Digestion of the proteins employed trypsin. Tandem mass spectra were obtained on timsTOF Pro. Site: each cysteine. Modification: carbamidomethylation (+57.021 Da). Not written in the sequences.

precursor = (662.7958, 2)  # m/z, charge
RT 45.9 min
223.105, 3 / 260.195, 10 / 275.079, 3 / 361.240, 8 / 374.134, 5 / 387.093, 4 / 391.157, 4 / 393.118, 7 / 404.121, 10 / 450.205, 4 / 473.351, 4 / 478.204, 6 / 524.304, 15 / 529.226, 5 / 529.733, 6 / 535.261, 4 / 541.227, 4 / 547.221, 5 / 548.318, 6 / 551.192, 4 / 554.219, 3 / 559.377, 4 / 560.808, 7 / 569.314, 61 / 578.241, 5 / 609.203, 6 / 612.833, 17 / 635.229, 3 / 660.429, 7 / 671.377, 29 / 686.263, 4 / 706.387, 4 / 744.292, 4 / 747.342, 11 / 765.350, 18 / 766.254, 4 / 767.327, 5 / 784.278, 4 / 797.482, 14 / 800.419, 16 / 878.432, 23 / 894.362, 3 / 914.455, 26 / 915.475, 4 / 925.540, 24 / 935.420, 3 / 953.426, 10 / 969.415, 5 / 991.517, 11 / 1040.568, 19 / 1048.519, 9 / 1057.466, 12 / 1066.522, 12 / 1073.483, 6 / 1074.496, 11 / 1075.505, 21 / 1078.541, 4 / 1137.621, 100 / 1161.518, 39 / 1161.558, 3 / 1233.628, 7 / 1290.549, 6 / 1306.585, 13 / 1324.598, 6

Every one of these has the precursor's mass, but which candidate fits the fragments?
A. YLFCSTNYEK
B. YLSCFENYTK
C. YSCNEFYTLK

YSCNEFYTLK (C).

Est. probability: 99%
Marked peaks:
a2+ 223.105
y2+ 260.195
y3+ 361.240
internal-NEF 391.157
b3-H2O+ 393.118
internal-CNE 404.121
y4+ 524.304
y8-NH3++ 529.226
y8-NH3++ isotope 529.733
internal-EFYT 541.227
internal-CNEF 551.192
internal-NEFY 554.219
y5+ 671.377
y6+ 800.419
y7+ 914.455
y8-NH3+ 1057.466
y8+ 1074.496
y9+ 1161.518